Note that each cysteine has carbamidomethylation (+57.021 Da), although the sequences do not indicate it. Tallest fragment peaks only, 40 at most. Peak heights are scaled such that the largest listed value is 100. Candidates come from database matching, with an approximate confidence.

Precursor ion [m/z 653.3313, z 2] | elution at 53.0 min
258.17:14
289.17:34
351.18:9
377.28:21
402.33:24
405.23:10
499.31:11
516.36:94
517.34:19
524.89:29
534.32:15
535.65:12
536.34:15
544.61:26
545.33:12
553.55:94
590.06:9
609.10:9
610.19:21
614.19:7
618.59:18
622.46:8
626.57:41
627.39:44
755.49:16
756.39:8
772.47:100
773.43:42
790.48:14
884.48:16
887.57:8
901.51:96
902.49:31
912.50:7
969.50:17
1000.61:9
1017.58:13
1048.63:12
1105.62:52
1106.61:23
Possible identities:
1) SLGFEQQNLNR, 99%
Mods: none | Formula: C55H88N18O19 | Calculated monoisotopic mass: 1304.6473 Da | Share of listed intensity explained: 79% | Bond coverage: 7 of 10 | From protein: Oligopeptide transport system permease protein (oppF, Q600F7)
Fragment ions:
| m/z | ion |
|---|---|
| 258.17 | b3 |
| 289.17 | y2 |
| 377.28 | a4 |
| 402.33 | y3 |
| 405.23 | b4 |
| 499.31 | y4-NH3 |
| 516.36 | y4 |
| 517.34 | y4 13C |
| 524.89 | y8++ |
| 534.32 | b5 |
| 553.55 | y9++ |
| 627.39 | y5-NH3 |
| 755.49 | y6-NH3 |
| 756.39 | y6-NH3 13C |
| 772.47 | y6 |
| 773.43 | y6 13C |
| 790.48 | b7 |
| 884.48 | y7-NH3 |
| 901.51 | y7 |
| 902.49 | y7 13C |
| 1000.61 | b9-NH3 |
| 1017.58 | b9 |
| 1048.63 | y8 |
| 1105.62 | y9 |
| 1106.61 | y9 13C |

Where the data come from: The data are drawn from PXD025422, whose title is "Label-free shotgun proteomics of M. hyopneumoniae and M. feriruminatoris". Species listed for the study: Mesomycoplasma hyopneumoniae 232 and Mycoplasma feriruminatoris. Whole-proteome label-free shotgun comparison of a slow-growing mycoplasma (M. hyopneumoniae) and a fast-growing one (M. feriruminatoris) to study proteome features linked to growth rate. Cells of each species were grown in their own medium, lysed with urea or SDS buffer, with two biological replicates per condition and species. Conditions of this sample: strain: 232; material: cells; medium: Hayflick medium without glucose with 0.5% sodium pyruvate; time: 48 h growth. enzyme=trypsin. Run on LTQ Orbitrap Velos, fragmented with CID. Fragments were measured at unit resolution, so match them within 0.5 m/z.